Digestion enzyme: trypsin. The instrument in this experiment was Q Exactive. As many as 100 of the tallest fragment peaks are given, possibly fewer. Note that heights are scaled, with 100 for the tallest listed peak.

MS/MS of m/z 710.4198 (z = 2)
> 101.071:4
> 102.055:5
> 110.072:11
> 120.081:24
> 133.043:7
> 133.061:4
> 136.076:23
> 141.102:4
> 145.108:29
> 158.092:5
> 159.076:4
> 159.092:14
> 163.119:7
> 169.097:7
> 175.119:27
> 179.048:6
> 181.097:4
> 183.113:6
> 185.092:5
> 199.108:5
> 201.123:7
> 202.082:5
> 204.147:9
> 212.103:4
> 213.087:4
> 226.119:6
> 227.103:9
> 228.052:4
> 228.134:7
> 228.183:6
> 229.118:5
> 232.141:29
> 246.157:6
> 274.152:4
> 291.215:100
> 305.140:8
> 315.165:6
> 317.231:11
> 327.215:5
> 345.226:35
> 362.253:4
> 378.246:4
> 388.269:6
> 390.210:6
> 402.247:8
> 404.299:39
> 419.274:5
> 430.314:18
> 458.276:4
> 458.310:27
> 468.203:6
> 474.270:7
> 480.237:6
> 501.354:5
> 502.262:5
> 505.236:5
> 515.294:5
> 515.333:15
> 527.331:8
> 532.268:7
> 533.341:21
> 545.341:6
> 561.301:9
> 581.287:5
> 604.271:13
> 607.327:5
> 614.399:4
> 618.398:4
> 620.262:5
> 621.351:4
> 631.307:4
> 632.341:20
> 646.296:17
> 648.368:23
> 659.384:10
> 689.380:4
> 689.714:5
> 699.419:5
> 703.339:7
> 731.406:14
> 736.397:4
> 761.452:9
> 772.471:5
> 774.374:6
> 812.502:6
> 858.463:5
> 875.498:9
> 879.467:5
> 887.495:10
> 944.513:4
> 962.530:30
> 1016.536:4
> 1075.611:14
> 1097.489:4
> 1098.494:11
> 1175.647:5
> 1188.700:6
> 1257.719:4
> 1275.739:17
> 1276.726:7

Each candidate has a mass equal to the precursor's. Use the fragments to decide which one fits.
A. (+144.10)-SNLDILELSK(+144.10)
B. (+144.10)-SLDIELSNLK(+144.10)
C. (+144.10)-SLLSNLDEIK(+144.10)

C, peptide (+144.10)-SLLSNLDEIK(+144.10). The b and y ions that match come to 4 for A, 7 for B and 17 for C.

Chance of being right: 99%
Identified fragments:
102.06 → imm(E)
145.11 → tag ion
183.11 → internal LS-H2O
201.12 → internal LS
202.08 → internal SN
204.15 → a1
228.13 → internal NL
229.12 → internal LD
232.14 → b1
291.22 → y1
315.17 → internal LSN
317.23 → a2
327.22 → b2-H2O
345.23 → b2
404.30 → y2
430.31 → a3
458.31 → b3
515.33 → y3-H2O
527.33 → b4-H2O
533.34 → y3
545.34 → b4
648.37 → y4
659.38 → b5
761.45 → y5
772.47 → b6
858.46 → y6-NH3
875.50 → y6
887.50 → b7
944.51 → y7-H2O
962.53 → y7
1016.54 → b8
1075.61 → y8
1188.70 → y9